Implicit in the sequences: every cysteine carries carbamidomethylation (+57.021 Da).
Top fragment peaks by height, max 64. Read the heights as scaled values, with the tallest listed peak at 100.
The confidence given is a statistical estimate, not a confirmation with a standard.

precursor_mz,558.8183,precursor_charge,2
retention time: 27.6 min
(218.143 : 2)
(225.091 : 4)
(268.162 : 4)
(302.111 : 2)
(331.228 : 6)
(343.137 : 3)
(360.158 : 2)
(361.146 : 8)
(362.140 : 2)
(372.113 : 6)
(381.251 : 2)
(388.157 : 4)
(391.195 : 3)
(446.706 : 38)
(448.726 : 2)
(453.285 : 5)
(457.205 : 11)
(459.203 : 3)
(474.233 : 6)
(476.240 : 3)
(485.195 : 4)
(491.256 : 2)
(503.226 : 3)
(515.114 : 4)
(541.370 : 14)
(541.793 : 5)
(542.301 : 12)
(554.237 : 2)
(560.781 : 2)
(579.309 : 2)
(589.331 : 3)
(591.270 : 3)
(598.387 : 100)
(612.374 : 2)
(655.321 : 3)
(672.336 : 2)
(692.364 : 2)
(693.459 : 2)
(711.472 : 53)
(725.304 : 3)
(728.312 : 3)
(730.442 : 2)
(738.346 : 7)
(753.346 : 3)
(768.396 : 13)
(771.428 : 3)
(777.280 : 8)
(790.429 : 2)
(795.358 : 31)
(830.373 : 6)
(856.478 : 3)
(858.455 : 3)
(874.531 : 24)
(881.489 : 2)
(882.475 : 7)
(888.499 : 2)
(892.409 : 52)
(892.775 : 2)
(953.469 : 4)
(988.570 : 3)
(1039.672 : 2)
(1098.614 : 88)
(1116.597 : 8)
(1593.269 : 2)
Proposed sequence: QNYIGPLLAK
Match confidence: almost certain
Modifications: none; Chemical formula: C52H85N13O14; Matched intensity: 38%; Cleavages seen: 6 of 9; Protein match: Ferrochelatase (PDIGIT_LOCUS7558, A0A9W4UGC4); Organism: Periconia digitata; Observed mass: 1115.622 Da; Termini: one end was not made by the enzyme; Stretches of unproven order: P6-L7, L8-K10
Ion assignments:
331.228 y3
541.370 y5
598.387 y6
711.472 y7
874.531 y8
988.570 y9
388.157 b3-H2O
655.321 b6-H2O
768.396 b7-H2O
881.489 b8-H2O
882.475 b8-NH3
268.162 int(IGP)
391.195 int(NYI)

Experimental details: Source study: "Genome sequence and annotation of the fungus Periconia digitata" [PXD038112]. Derived from Periconia digitata. Sample conditions: strain: Y3 (CNCM I-4278); material: mycelium. Enzymatic digestion was performed using trypsin. Source instrument: timsTOF Pro.